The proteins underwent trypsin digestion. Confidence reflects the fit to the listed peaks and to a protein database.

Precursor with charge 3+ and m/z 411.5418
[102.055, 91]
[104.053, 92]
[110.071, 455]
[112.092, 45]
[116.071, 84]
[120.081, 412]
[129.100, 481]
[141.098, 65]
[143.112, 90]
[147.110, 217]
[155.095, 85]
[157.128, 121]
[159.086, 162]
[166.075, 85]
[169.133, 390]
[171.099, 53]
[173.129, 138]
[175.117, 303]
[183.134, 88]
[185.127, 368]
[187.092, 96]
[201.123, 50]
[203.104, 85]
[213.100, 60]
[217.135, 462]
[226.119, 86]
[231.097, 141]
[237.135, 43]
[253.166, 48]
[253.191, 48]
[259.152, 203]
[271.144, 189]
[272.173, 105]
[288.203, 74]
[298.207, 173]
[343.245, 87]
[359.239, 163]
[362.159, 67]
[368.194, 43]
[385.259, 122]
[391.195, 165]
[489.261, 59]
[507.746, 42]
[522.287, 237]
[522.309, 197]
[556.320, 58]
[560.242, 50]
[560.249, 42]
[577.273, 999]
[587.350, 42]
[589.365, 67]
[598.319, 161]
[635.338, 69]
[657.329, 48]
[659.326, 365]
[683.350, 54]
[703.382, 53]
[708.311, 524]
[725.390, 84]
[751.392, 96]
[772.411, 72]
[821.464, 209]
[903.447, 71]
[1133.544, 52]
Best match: VTEMIHGFGGGK - 98%
Modifications: none; Elemental formula: C54H85N15O16S; Calculated mass: 1231.6019 Da; Mass error: +1.3 ppm; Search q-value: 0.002
Peaks accounted for:
  102.055 imm. E
  104.053 imm. M
  110.071 imm. H
  120.081 imm. F
  147.110 y1
  173.129 a2
  201.123 b2
  507.746 y10-18^2
  659.326 y7
  772.411 y8
  903.447 y9
  1133.544 y11